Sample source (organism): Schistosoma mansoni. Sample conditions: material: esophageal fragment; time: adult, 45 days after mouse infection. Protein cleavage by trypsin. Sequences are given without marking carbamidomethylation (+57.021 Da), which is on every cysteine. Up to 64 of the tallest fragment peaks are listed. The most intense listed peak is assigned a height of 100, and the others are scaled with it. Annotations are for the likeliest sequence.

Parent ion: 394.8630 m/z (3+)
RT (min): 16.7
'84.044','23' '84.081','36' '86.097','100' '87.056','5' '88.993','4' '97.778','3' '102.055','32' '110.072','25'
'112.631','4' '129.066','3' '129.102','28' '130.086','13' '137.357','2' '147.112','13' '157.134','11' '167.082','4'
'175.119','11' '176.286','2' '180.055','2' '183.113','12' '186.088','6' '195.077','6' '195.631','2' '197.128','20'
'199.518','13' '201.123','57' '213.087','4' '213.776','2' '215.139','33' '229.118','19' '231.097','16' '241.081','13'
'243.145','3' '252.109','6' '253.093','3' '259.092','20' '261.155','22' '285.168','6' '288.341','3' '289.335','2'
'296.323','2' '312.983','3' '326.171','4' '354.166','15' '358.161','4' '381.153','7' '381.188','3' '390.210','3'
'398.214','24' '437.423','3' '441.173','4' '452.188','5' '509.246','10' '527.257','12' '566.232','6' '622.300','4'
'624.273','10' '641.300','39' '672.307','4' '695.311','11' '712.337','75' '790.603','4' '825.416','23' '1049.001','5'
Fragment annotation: 147.11 (y1 +K); 261.16 (y2 +N); 398.21 (y3 +H); 527.26 (y4 +E); 641.30 (y5 +N); 712.34 (y6 +A); 825.42 (y7 +L); 229.12 (b2 +VE); 358.16 (b3 +E); 129.10 (y1-H2O); 130.09 (y1-NH3); 243.15 (y2-H2O); 381.19 (y3-NH3); 509.25 (y4-H2O); 624.27 (y5-NH3); 695.31 (y6-NH3); 201.12 (a2); 186.09 (internal AN); 231.10 (internal EE-CO); 241.08 (internal EE-H2O); 252.11 (internal HN); 259.09 (internal EE); 381.15 (internal NEH); 452.19 (internal ANEH); 84.04 (imm. E-H2O); 84.08 (imm. K-NH3); 86.10 (imm. L/I); 87.06 (imm. N); 102.06 (imm. E); 110.07 (imm. H)
Proposed sequence: VEELANEHNK (99%)
Modifications: none | Formula: C49H79N15O19 | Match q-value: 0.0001 | Precursor neutral mass: 1181.567 Da | Residues the ladder does not order: V1-E2